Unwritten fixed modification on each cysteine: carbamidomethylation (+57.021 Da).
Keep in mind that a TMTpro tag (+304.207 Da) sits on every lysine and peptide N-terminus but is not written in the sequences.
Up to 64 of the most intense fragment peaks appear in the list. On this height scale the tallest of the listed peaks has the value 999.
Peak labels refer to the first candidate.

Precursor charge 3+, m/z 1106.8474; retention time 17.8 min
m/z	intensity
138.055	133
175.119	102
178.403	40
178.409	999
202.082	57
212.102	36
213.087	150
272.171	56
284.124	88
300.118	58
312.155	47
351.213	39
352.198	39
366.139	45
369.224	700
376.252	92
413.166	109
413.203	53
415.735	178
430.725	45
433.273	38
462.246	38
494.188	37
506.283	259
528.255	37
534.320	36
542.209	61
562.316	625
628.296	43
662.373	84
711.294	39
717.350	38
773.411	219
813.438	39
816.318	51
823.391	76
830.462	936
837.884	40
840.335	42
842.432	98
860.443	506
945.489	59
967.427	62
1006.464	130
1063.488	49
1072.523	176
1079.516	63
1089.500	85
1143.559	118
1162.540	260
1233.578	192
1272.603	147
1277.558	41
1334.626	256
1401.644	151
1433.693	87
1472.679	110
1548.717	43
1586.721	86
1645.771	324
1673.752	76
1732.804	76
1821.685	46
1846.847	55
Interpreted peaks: 175.119: y1 | 272.171: y2 | 369.224: y3 | 506.283: y4 | 662.373: y6 | 830.462: y8 | 415.735: y8²⁺ | 945.489: y9 | 1162.540: y11 | 1233.578: y12 | 1334.626: y13 | 1433.693: y14 | 717.350: y14²⁺ | 1548.717: y15 | 1645.771: y16 | 823.391: y16²⁺ | 1732.804: y17 | 1846.847: y18 | 376.252: b1 | 433.273: b2 | 562.316: b3 | 773.411: b5 | 860.443: b6 | 1072.523: b8 | 1143.559: b9 | 1272.603: b10 | 1401.644: b11 | 1472.679: b12 | 1586.721: b13 | 1673.752: b14 | 351.213: y3-H2O | 352.198: y3-NH3 | 813.438: y8-NH3 | 842.432: b6-H2O | 534.320: a3 | 202.082: internal NS | 212.102: internal PN | 213.087: internal PD | 284.124: internal GEP | 300.118: internal SPD | 312.155: internal PDV | 413.166: internal PDAE | 413.203: internal PDVT | 462.246: internal PAGVH | 542.209: internal PDAEE
Top hit: AGEPNSPDAEEANSPDVTAGCDPAGVHPPR
Confidence: very high
Alternative assignments: nothing close
Intensity explained: 78%
Backbone bonds with an ion: 24 of 29
Precursor neutral mass: 3317.520 Da
Residues whose order the peaks leave open: P4-N5, P7-D8, G20-C21, P23-A24, G25-V26

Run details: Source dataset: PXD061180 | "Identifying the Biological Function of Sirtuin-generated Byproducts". Taxonomy: Homo sapiens. Recorded for this sample: strain: HCT116; material: cell lysate; extract: soluble fraction after 48-58 °C heat gradient; multiplexed treatments: water control, O-acetyl-ADP-ribose, ADP-ribose, nicotinamide, NAD, AMP (1 mM each). Digestion was done with trypsin. Fragmentation: HCD; instrument: Orbitrap Fusion Lumos.